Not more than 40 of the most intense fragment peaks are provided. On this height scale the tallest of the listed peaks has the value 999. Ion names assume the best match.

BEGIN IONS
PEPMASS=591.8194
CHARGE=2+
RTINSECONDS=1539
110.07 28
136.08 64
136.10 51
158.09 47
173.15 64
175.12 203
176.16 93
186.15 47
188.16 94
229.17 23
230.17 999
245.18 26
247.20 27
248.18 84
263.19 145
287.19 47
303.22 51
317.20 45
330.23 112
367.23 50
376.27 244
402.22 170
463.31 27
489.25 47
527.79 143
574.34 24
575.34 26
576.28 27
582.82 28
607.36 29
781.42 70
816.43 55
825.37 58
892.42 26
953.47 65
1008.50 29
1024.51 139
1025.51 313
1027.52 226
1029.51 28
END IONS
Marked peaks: 376.27 -> y1 +K[TMT6plex] | 463.31 -> y2 +S | 607.36 -> y4 +GS | 781.42 -> y6 +SS | 287.19 -> b1 +[TMT6plex]-G | 402.22 -> b2 +D | 489.25 -> b3 +S | 576.28 -> b4 +S | 582.82 -> precursor-H2O²⁺ | 230.17 -> cleaved tag
Proposed sequence: [TMT6plex]-GDSSGSSK[TMT6plex] (firm)
PTMs: a TMT 6/10/11-plex tag on the N-terminus and a TMT 6/10/11-plex tag on K8
Mass error: -4.3 ppm
Cleavages seen: 6 of 7
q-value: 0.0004

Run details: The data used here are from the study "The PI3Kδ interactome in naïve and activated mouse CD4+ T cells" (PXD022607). Species of origin: Mus musculus. The sample was digested using trypsin. For these measurements the instrument was Q Exactive Plus and fragmentation was done by HCD.